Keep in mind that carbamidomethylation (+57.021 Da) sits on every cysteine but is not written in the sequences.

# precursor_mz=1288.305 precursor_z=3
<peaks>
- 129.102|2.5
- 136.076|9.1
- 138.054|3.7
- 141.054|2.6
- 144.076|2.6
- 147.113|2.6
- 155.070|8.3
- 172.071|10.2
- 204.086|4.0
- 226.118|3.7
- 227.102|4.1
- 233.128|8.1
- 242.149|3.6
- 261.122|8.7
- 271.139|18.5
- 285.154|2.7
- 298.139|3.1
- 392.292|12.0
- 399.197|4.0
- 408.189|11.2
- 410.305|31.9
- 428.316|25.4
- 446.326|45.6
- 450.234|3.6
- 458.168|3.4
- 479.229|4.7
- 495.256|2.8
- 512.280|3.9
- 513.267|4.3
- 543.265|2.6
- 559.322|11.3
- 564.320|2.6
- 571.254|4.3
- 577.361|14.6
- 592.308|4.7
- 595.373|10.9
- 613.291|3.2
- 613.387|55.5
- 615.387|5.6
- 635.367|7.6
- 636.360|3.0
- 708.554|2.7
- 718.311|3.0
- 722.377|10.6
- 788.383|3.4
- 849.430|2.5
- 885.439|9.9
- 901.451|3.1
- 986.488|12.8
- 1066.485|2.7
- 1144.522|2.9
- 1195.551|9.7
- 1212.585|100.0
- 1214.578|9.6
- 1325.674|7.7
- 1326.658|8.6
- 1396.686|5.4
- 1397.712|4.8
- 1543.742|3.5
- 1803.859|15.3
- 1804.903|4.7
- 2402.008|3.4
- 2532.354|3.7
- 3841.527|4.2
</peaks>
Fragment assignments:
  147.113 y1 +K
  559.322 y5
  722.377 y6 +Y
  885.439 y7 +Y
  986.488 y8 +T
  1212.585 y10 +PE
  1325.674 y11 +L
  1396.686 y12 +A
  172.071 b2 +NG
  271.139 b3 +V
  399.197 b4 +Q
  512.280 b5 +L
  129.102 y1-H2O
  1195.551 y10-NH3
  495.256 b5-NH3
  144.076 a2
  285.154 internal GVQ
  408.189 internal PYF
  479.229 internal PYFA
  592.308 internal PYFAL
  136.076 immonium Y
Candidate: NGVQLYQQDLLSNTDKELPYFALPETYYGNQLK
Posterior probability: 90%
Mods: none; Chemical formula: C176H264N42O56; Calculated mass: 3861.9101 Da; Matched intensity: 40%; Backbone bonds with an ion: 12 of 32; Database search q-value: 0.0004; From protein: Basement membrane-specific heparan sulfate proteoglycan core protein isoform X32 (LOC409722, A0A7M7MMJ1); Organism: Apis mellifera; Residues the ladder does not order: N1-G2, Y6-F21, P24-E25, G29-L32

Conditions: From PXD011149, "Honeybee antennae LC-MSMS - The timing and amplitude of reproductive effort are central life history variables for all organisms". This sample is of Apis mellifera origin. The digestion used trypsin. Measurements were performed with Q Exactive as the instrument.